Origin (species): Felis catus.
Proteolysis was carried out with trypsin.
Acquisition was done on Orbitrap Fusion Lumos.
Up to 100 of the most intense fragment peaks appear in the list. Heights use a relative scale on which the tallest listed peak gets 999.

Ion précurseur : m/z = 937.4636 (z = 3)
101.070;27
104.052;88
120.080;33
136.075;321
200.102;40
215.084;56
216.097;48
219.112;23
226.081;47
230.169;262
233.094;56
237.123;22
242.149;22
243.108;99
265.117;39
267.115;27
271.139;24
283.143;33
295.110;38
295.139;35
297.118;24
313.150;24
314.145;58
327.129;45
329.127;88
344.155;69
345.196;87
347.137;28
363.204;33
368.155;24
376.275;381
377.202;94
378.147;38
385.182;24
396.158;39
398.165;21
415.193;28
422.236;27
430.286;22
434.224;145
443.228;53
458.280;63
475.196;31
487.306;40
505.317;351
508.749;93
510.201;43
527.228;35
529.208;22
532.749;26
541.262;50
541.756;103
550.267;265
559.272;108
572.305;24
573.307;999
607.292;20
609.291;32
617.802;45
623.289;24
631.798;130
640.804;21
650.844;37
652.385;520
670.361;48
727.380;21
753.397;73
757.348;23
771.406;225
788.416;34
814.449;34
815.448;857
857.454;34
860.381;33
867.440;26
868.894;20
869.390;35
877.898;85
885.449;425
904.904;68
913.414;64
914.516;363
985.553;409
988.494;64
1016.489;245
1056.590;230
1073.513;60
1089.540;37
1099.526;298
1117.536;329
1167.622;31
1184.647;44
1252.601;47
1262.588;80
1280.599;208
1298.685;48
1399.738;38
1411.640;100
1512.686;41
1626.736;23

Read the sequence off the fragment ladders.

Precursor: m/z 937.4636; charge: 3+; neutral mass: 2809.369 Da.

For the y series, read from the C-terminus and start from water plus a proton (19.018):
y1 376.275: +357.257 = K(+229.16)
y2 505.317: +129.042 = E
y3 652.385: +147.068 = F
y4 815.448: +163.063 = Y
y5 914.516: +99.068 = V
y6 985.553: +71.037 = A
y7 1056.590: +71.037 = A
y8 1184.647: +128.057 = Q
y9 1298.685: +114.038 = N
y10 1399.738: +101.053 = T
Between the last y ion and the whole peptide (MH+): 1410.64 = a stretch that the mass alone does not identify

b series from the N-terminal end, starting value H+ (1.007):
b1 345.196: +344.189 = D with the terminal +229.16
b2 458.280: +113.084 = L/I
b3 573.307: +115.027 = D
b4 670.361: +97.054 = P
b5 771.406: +101.045 = T
b6 885.449: +114.043 = N
b7 1016.489: +131.040 = M
b8 1117.536: +101.047 = T
b9 1280.599: +163.063 = Y
b10 1411.640: +131.041 = M
b11 1512.686: +101.046 = T
b12 1626.736: +114.050 = N

Spectrum assigned to (tmt)-DLDPTNMTYMTNQAAVYFEK(tmt) (calc. 2809.371 Da). The masses do not tell L from I, so that choice is not read from the ladders.

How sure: 0.99
Identified fragments:
573.307,b3+
815.448,y4+
652.385,y3+
885.449,b6+
985.553,y6+
376.275,y1+
914.516,y5+
505.317,y2+
1117.536,b8+
136.075,imm(Y)
1099.526,b8-H2O+
230.169,tag ion
1016.489,b7+
1056.590,y7+
771.406,b5+
1280.599,b9+
1411.640,b10+
243.108,int NQ
104.052,imm(M)
329.127,int TNM-H2O
345.196,b1+
1262.588,b9-H2O+
753.397,b5-H2O+
344.155,int TNQ
988.494,a7+
458.280,b2+
314.145,int NQA
215.084,int MT-H2O
233.094,int MT
670.361,b4+
1298.685,y9+
216.097,int TN
1252.601,a9+
1184.647,y8+
510.201,int NMTY
1512.686,b11+
200.102,int QA
487.306,y2-H2O+
265.117,int TY
396.158,int MTY
378.147,int MTY-H2O
295.110,int YM
1399.738,y10+
1089.540,a8+
295.139,int PTN-H2O
857.454,a6+
120.080,imm(F)
1167.622,y8-NH3+
475.196,int MTNQ
347.137,int TNM
415.193,int TNQA
101.070,imm(Q)
267.115,int YM-CO
867.440,b6-H2O+
271.139,int QAA
313.150,int PTN
385.182,int NQAA
1626.736,b12+
430.286,a2+
242.149,int AAV
237.123,int TY-CO